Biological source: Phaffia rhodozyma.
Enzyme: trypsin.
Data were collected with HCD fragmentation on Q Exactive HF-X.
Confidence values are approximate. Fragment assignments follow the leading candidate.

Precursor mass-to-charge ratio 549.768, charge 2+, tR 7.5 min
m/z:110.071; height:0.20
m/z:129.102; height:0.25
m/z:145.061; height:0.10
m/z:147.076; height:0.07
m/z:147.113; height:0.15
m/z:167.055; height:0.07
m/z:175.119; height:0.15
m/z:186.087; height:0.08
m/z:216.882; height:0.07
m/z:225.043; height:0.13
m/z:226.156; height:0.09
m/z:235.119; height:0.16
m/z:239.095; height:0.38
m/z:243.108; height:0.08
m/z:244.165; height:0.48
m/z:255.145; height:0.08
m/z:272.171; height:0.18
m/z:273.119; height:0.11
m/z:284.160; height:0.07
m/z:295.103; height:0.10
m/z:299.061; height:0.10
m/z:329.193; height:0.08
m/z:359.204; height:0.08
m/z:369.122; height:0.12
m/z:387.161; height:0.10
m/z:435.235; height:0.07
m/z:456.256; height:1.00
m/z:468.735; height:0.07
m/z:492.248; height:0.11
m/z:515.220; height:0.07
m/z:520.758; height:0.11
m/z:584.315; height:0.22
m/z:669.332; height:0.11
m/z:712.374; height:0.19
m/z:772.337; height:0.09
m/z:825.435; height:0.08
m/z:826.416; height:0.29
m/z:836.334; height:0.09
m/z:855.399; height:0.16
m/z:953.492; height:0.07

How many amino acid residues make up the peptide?
10 residues in total.

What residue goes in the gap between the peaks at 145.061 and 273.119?
For a gap of 128.058, the match is glutamine (Q), with residue mass 128.059.

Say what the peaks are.
175.119 = y1 +R, 272.171 = y2 +P, 359.204 = y3 +S, 456.256 = y4 +P, 584.315 = y5 +Q, 712.374 = y6 +Q, 826.416 = y7 +N, 145.061 = b2 +SG, 273.119 = b3 +Q, 387.161 = b4 +N, 515.220 = b5 +Q, 255.145 = y2-NH3, 468.735 = y8-H2O(2+), 186.087 = internal-GQ, 243.108 = internal-QN

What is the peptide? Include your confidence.
SGQNQQPSPR [99%]

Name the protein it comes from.
Membrane coat complex Retromer, subunit VPS5/SNX1, Sorting nexins, and related PX domain-containing proteins (A0A0F7SKC6), residues 247 to 256.

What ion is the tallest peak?
The peak at m/z 456.256 is the ion y4, which here means the last 4 residues (PSPR), charge 1+.

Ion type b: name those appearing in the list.
b2, b3, b4 and b5.